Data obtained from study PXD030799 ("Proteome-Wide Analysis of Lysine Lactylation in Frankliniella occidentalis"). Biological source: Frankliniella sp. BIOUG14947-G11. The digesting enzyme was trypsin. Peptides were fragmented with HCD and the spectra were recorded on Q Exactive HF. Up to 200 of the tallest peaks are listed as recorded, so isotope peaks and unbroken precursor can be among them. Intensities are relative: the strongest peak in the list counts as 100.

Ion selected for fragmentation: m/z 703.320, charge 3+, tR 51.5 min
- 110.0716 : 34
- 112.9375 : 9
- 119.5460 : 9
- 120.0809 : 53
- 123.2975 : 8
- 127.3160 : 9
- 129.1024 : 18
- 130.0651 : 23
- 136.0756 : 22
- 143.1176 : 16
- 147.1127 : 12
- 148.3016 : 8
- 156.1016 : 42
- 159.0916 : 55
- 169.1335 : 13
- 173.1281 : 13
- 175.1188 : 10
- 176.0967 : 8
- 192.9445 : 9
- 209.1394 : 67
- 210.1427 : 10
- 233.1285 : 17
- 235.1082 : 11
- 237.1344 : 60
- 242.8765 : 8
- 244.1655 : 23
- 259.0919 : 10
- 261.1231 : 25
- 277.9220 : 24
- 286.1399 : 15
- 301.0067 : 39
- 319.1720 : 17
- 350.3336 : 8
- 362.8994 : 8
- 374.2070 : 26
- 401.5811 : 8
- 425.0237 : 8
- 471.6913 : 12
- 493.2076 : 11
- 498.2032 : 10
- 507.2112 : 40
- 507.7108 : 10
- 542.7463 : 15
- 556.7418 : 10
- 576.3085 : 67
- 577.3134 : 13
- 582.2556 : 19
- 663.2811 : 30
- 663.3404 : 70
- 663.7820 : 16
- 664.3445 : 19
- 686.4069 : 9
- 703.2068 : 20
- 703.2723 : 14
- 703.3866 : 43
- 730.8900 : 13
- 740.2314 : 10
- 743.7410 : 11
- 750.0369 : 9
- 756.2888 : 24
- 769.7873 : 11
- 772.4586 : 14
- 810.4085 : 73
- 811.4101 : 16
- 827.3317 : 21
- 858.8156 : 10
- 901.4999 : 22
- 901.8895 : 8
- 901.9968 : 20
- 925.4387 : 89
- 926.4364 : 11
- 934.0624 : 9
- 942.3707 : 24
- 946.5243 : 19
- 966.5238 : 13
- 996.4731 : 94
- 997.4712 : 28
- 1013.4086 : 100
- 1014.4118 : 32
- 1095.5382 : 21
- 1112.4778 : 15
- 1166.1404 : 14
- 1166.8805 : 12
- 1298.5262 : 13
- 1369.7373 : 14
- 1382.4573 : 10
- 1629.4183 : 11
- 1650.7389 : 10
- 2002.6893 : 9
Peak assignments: 110.0716 is H immonium | 120.0809 is F immonium | 159.0916 is W immonium | 175.1188 is y1 | 235.1082 is int. FS | 286.1399 is int. VAD | 319.1720 is y3 | 471.6913 is b7++ | 498.2032 is b8-H2O++ | 507.2112 is b8++ | 507.7108 is b8++ isotope | 556.7418 is b9++ | 576.3085 is y5 | 577.3134 is y5 isotope | 663.3404 is y6 | 664.3445 is y6 isotope | 756.2888 is b6 | 810.4085 is y7 | 811.4101 is y7 isotope | 925.4387 is y8 | 926.4364 is y8 isotope | 942.3707 is b7 | 996.4731 is y9 | 997.4712 is y9 isotope | 1013.4086 is b8 | 1014.4118 is b8 isotope | 1095.5382 is y10 | 1112.4778 is b9
Assignment: WDHSTEWAVADFSGK(+72.02)GSR, good
Elemental formula: C93H130N26O31
Matched intensity: 49%
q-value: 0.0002
Precursor neutral mass: 2106.938 Da